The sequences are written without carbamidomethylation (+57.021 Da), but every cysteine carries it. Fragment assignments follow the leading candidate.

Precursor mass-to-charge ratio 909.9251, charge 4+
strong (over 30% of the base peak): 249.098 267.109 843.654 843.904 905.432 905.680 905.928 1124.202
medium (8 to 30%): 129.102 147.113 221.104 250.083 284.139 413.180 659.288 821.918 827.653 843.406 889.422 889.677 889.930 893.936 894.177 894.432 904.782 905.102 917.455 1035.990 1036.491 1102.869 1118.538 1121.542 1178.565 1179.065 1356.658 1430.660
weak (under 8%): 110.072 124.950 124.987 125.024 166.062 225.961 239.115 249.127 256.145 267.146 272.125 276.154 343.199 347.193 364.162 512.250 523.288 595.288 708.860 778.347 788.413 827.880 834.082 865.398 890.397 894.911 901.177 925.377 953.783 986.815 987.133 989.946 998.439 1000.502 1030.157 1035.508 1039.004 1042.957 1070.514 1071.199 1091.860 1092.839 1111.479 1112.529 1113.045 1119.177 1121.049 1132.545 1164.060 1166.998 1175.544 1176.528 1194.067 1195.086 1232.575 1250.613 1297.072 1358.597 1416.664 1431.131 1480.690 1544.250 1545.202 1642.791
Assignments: 147.113 [y1 +K] | 276.154 [y2 +E] | 347.193 [y3 +A] | 788.413 [y7] | 917.455 [y8 +E] | 523.288 [y9 2+ +K] | 708.860 [y12 2+ +EIE] | 1642.791 [y14 +PE] | 821.918 [y14 2+] | 1039.004 [y17 2+ +YRD] | 1112.529 [y18 2+ +F] | 1194.067 [y19 2+ +Y] | 1250.613 [y20 2+ +L] | 834.082 [y20 3+] | 1356.658 [y22 2+ +PD] | 904.782 [y22 3+] | 953.783 [y23 3+ +M[Oxidation]] | 986.815 [y24 3+ +V] | 1544.250 [y25 2+ +E] | 1091.860 [y26 3+ +W] | 1124.202 [y27 3+ +P] | 843.406 [y27 4+] | 267.109 [b2 +EH] | 364.162 [b3 +P] | 778.347 [b6 +WEV] | 925.377 [b7 +M[Oxidation]] | 129.102 [y1-H2O] | 249.098 [b2-H2O] | 1166.998 [b18-NH3 2+] | 1545.202 [b24-NH3 2+] | 239.115 [a2] | 905.432 [precursor-H2O 4+] | 905.680 [precursor-NH3 4+] | 256.145 [PW-CO internal] | 284.139 [PW internal] | 413.180 [PWE internal] | 512.250 [PWEV internal] | 659.288 [PWEVM[Oxidation] internal] | 110.072 [imm H] | 843.654 [y27 4+ 13C] | 843.904 [y27 4+ 13C2] | 905.928 [precursor-NH3 4+ 13C]
Ranked matches:
1. EHPWEVM[Oxidation]PDLYFYRDPEEIEKEEQALAEK [confident, 99%]
PTMs: oxidation on M7; Theoretical neutral mass: 3635.6766 Da; Precursor mass error: -1.5 ppm; Stretches of unproven order: E1-H2, P8-D9, Y13-D15, P16-E17, E18-E20, E23-L26

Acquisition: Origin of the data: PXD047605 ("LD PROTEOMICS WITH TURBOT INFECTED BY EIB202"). Organism(s): Scophthalmus maximus. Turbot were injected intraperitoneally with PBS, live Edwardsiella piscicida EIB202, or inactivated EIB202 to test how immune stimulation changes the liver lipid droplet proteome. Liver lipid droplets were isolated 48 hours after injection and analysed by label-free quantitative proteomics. The sample: material: liver lipid droplets; time: 48 hours post-injection; treatment: PBS injection (control). The peptides come from proteins digested with trypsin. The spectra come from Q Exactive HF, and fragmentation was by HCD.